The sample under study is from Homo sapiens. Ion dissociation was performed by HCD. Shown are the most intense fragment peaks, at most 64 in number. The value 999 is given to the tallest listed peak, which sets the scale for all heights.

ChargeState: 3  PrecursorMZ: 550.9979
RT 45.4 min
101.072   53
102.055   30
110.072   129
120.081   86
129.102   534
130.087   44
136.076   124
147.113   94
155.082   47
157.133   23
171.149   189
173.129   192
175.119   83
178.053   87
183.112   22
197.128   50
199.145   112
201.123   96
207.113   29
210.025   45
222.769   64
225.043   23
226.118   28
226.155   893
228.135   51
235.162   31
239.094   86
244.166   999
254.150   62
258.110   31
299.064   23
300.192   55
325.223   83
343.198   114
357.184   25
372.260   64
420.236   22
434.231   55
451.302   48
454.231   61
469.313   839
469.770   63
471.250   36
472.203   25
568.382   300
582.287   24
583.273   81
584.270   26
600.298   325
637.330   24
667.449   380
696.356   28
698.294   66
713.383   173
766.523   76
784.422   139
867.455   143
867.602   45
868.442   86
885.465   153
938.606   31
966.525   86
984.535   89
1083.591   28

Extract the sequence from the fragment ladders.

With m/z 550.9979 and charge 3+, the precursor has a neutral mass of 1649.972 Da.

y series | from C-terminus | start H2O + H+ (19.018):
y1 147.113: +128.095 = K
y2 244.166: +97.053 = P
y3 372.260: +128.094 = K
y4 469.313: +97.053 = P
y5 568.382: +99.069 = V
y6 667.449: +99.067 = V
y7 766.523: +99.074 = V
y9 938.606: +172.083 = a gap, perhaps A + T
From the last y ion up to MH+: 712.37 = an unread stretch

b series, read from the N-terminus, starting from a proton (1.007):
b ion 343.198: +342.191 = a gap, perhaps R + W
b ion 600.298: +257.100 = a gap, perhaps A + W, or C(+57.02) + P, or E + Q
b ion 713.383: +113.085 = L/I
b ion 784.422: +71.039 = A
b ion 885.465: +101.043 = T
b ion 984.535: +99.070 = V

The steps fix [342.191 Da][257.100 Da]LATVVVPKPK, where a mass stands for residues that they leave open. L = Leu or Ile.

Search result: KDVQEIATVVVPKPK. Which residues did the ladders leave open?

342.191: KDV, 342.190 by calculation
257.100: QE, 257.101 by calculation
Calculated mass 1649.972 Da; observed 1649.972 Da.

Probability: 99%
Explained peaks:
y1 +K: 147.113
y2 +P: 244.166
y3 +K: 372.260
y4 +P: 469.313
y4(2+): 235.162
y5 +V: 568.382
y6 +V: 667.449
y7 +V: 766.523
y9 +AT: 938.606
b3 +KDV: 343.198
b5 +QE: 600.298
b6 +I: 713.383
b7 +A: 784.422
b8 +T: 885.465
b9 +V: 984.535
y1-H2O: 129.102
y1-NH3: 130.087
y2-H2O: 226.155
y4-H2O: 451.302
b2-H2O: 226.118
b4-NH3: 454.231
b5-H2O: 582.287
b5-NH3: 583.273
b6-NH3: 696.356
b8-H2O: 867.455
b8-NH3: 868.442
b8-H2O(2+): 434.231
b9-H2O: 966.525
internal-VV-CO: 171.149
internal-TV-CO: 173.129
internal-TV-H2O: 183.112
internal-VP: 197.128
internal-VV: 199.145
internal-TV: 201.123
internal-VQ: 228.135
internal-QE: 258.110
internal-TVV: 300.192
internal-VPK: 325.223
internal-DVQE: 472.203
immonium Q: 101.072
immonium E: 102.055